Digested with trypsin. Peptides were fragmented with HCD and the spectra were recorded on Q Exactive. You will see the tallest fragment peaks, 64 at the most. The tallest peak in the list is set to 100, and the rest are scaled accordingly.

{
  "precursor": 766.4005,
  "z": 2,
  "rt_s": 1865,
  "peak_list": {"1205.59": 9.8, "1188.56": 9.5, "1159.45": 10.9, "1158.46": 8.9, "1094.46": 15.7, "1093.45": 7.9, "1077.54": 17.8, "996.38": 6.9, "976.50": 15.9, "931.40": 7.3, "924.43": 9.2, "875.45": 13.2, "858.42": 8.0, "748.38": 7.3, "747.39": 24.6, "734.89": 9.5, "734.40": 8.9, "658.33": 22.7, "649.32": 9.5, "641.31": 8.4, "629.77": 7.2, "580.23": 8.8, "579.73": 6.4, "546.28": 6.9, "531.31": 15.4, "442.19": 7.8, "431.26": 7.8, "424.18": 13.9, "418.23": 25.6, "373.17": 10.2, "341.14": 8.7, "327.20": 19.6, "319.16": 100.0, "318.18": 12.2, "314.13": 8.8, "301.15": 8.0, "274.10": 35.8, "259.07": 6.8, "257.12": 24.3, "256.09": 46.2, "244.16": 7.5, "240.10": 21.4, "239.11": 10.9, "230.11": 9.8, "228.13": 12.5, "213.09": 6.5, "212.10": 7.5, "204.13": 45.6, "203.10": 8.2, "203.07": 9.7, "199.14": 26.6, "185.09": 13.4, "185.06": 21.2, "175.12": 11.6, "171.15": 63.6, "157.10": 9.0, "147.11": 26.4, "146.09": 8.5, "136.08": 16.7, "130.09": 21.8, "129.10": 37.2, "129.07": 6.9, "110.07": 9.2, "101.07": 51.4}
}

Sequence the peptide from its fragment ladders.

Precursor: m/z 766.4005; charge: 2+; neutral mass: 1530.786 Da.

y fragments, read from the C-terminus, starting with one water and one proton (19.018):
y1 147.11: +128.09 = K
y2 204.13: +57.02 = G
y3 319.16: +115.03 = a mass that would fit D
y4 418.23: +99.07 = V
y5 531.31: +113.08 = L/I
y7 747.39: +216.08 = a gap consistent with C + L/I, or D + T, or E + S
y8 875.45: +128.06 = Q
y9 976.50: +101.05 = T
y10 1077.54: +101.04 = T
y11 1205.59: +128.05 = Q
Final y -> MH+: 326.20 = unidentified residues

In the b series, reading runs from the N-terminus and begins at a proton (1.007):
b2 199.14: +198.13 = a mass that would fit V + V
b3 327.20: +128.06 = Q

What the steps support is (198.13 Da)QQTTQ(216.08 Da)LV(115.03 Da)GK; they leave the rest open. Each L may be isoleucine.

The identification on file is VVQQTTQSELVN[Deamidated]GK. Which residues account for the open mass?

- VV: calculated 198.137, observed 198.13
- SE: calculated 216.075, observed 216.08
- N[Deamidated]: calculated 115.027, observed 115.03
The whole peptide comes to 1530.789 Da, against 1530.786 measured.

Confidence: almost certain, 98%
Peak identities: [(319.16, "y3"), (171.15, "a2"), (101.07, "Q immonium"), (204.13, "y2"), (129.10, "y1-H2O"), (199.14, "b2"), (147.11, "y1"), (418.23, "y4"), (747.39, "y7"), (257.12, "int. QQ"), (658.33, "y12-H2O++"), (130.09, "y1-NH3"), (327.20, "b3"), (1077.54, "y10"), (976.50, "y9"), (531.31, "y5"), (185.09, "int. TT-H2O"), (875.45, "y8"), (228.13, "int. VQ"), (1205.59, "y11"), (230.11, "int. QT"), (203.10, "int. TT"), (301.15, "y3-H2O"), (858.42, "y8-NH3"), (212.10, "int. QT-H2O")]